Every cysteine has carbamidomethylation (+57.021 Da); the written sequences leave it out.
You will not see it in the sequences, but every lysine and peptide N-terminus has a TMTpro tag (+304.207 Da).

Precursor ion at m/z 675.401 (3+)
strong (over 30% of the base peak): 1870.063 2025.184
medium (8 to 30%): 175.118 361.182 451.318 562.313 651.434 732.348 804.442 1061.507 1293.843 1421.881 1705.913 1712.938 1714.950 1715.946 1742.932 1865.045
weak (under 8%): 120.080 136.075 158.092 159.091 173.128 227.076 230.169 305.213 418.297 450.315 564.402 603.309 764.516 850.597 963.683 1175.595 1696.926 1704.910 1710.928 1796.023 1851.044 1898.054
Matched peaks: y1 +R 175.118 | y3 +GE 361.182 | y5 +LE 603.309 | y6 +E 732.348 | y9 +TLD 1061.507 | b1 +I 418.297 | b2 +K 850.597 | b3 +I 963.683 | b7 1421.881 | y1-NH3 158.092 | tag ion 305.213
Proposed peptide: IKITLDELEGER
Confidence in the match: almost certain, 99%
Modified residues: only the fixed ones
Elemental formula: C77[13C]14H156N18[15N]4O28
Calculated monoisotopic mass: 2023.1811 Da
Order not shown by the fragments: T4-D6, L8-E9, G10-E11

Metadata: The protein sample was treated with trypsin for digestion. Spectra from Orbitrap Exploris 480. The peak lists were processed by MaxQuant, which moves fragments of known charge to their 1+ m/z.